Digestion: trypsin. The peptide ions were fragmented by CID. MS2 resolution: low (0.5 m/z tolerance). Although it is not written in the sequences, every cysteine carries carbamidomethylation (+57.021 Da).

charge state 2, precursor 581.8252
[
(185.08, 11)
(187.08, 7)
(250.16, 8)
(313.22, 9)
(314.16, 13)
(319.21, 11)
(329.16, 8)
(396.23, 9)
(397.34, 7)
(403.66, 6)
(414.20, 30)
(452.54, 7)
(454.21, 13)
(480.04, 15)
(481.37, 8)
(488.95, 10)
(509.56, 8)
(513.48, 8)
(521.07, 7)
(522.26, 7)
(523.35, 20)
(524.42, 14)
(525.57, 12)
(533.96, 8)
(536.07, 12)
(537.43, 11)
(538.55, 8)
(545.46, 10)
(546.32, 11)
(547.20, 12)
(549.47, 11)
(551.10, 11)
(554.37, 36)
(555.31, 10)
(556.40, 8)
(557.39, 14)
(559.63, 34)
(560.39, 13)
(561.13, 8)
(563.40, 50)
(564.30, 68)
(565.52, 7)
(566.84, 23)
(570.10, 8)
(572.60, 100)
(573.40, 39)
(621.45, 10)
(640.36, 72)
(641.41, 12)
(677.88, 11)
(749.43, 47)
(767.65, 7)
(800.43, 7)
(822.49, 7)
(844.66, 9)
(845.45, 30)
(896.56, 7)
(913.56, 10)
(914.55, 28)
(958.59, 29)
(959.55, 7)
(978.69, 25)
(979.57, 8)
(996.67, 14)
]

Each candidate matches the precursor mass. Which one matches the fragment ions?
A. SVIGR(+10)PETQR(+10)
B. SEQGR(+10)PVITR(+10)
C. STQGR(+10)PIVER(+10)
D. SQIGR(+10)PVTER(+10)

A, sequence SVIGR(+10)PETQR(+10). Tally of matched b and y ions: 11 for A, 3 for B, 5 for C and 5 for D.

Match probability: 99%
Peaks accounted for: 185.08 is y1, 313.22 is y2, 414.20 is y3, 640.36 is y5, 403.66 is y6^2+, 488.95 is y8^2+, 187.08 is b2, 523.35 is b5, 749.43 is b7, 978.69 is b9, 396.23 is y3-18, 958.59 is y8-18, 329.16 is a4, 822.49 is a8, 572.60 is precursor-18^2+, 641.41 is y5 isotope, 979.57 is b9 isotope